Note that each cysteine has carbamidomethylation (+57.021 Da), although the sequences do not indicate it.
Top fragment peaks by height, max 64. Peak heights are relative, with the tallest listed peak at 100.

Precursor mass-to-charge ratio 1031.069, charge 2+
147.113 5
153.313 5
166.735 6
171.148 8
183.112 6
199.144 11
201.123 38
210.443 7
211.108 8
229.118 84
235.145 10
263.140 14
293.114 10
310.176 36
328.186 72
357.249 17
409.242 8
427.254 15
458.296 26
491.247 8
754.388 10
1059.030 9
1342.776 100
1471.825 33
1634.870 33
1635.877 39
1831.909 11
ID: EVVVYEPNLFQATITPLK (fairly confident, 90%)
Intensity explained: 92%
Protein: Outer-membrane lipoprotein carrier protein (lolA, Q9ZL58)
Protein's organism: Helicobacter pylori
Peaks accounted for: 147.113 [y1]; 171.148 [int. VV-CO]; 199.144 [int. VV]; 201.123 [a2]; 211.108 [b2-H2O]; 229.118 [b2]; 235.145 [int. VY-CO]; 263.140 [int. VY]; 293.114 [int. YE]; 310.176 [b3-H2O]; 328.186 [b3]; 357.249 [y3]; 409.242 [b4-H2O]; 427.254 [b4]; 458.296 [y4]; 491.247 [int. VVYE]; 1342.776 [y12]; 1471.825 [y13]; 1634.870 [y14]; 1635.877 [y14 13C]

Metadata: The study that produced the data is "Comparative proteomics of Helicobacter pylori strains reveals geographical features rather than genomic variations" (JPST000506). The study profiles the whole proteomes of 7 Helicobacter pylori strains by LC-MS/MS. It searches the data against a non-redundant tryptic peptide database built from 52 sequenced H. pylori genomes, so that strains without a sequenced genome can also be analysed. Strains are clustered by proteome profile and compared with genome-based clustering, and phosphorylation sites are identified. Enzyme used for proteolysis: trypsin.